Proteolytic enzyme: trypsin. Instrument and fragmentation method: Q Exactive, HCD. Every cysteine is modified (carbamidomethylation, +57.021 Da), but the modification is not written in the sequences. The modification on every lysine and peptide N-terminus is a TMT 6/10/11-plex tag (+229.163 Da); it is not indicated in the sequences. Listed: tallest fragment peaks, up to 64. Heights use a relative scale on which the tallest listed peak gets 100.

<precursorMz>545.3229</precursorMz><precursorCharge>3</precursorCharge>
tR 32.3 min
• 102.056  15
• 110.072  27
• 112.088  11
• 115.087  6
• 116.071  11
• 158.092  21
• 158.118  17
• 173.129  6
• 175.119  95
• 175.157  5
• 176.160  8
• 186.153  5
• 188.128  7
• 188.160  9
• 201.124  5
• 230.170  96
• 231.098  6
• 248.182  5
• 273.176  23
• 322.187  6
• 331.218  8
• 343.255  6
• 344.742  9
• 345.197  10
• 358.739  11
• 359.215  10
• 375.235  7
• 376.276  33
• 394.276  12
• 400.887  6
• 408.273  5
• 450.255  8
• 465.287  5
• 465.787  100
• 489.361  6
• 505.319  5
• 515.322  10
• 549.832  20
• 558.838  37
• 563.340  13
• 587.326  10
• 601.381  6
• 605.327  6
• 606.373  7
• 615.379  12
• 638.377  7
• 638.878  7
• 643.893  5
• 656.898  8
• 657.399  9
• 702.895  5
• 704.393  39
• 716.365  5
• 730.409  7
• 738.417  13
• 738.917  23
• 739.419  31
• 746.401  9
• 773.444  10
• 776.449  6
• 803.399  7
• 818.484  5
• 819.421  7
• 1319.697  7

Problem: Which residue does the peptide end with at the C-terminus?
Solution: R = arginine.

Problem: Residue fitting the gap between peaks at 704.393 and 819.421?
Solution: Gap of 115.028 observed, consistent with residue mass 115.027 for aspartate (D).

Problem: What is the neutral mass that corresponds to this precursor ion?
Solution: Neutral mass = 3 × (m/z − 1.00728) = 1632.947 Da.

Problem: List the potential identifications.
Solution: EKVDVSLTER (0.99)

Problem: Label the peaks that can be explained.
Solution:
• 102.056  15 Imm-E
• 110.072  27 unassigned
• 112.088  11 Imm-R-NH3
• 115.087  6 unassigned
• 116.071  11 unassigned
• 158.092  21 y1-NH3
• 158.118  17 unassigned
• 173.129  6 int(SL-CO)
• 175.119  95 y1
• 175.157  5 unassigned
• 176.160  8 unassigned
• 186.153  5 unassigned
• 188.128  7 unassigned
• 188.160  9 unassigned
• 201.124  5 int(SL)
• 230.170  96 whole tag
• 231.098  6 int(TE)
• 248.182  5 unassigned
• 273.176  23 unassigned
• 322.187  6 unassigned
• 331.218  8 a1
• 343.255  6 unassigned
• 344.742  9 unassigned
• 345.197  10 unassigned
• 358.739  11 b2++
• 359.215  10 b1
• 375.235  7 unassigned
• 376.276  33 unassigned
• 394.276  12 unassigned
• 400.887  6 unassigned
• 408.273  5 b3++
• 450.255  8 unassigned
• 465.287  5 unassigned
• 465.787  100 b4++
• 489.361  6 unassigned
• 505.319  5 unassigned
• 515.322  10 b5++
• 549.832  20 b6-H2O++
• 558.838  37 b6++
• 563.340  13 unassigned
• 587.326  10 unassigned
• 601.381  6 unassigned
• 605.327  6 y5
• 606.373  7 b7-H2O++
• 615.379  12 b7++
• 638.377  7 y9++
• 638.878  7 y9++ isotope
• 643.893  5 unassigned
• 656.898  8 b8-H2O++
• 657.399  9 b8-H2O++ isotope
• 702.895  5 unassigned
• 704.393  39 y6
• 716.365  5 unassigned
• 730.409  7 unassigned
• 738.417  13 unassigned
• 738.917  23 unassigned
• 739.419  31 unassigned
• 746.401  9 unassigned
• 773.444  10 unassigned
• 776.449  6 unassigned
• 803.399  7 unassigned
• 818.484  5 unassigned
• 819.421  7 y7
• 1319.697  7 unassigned

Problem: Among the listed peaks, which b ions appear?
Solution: b1, b2, b3, b4, b5, b6 and b7.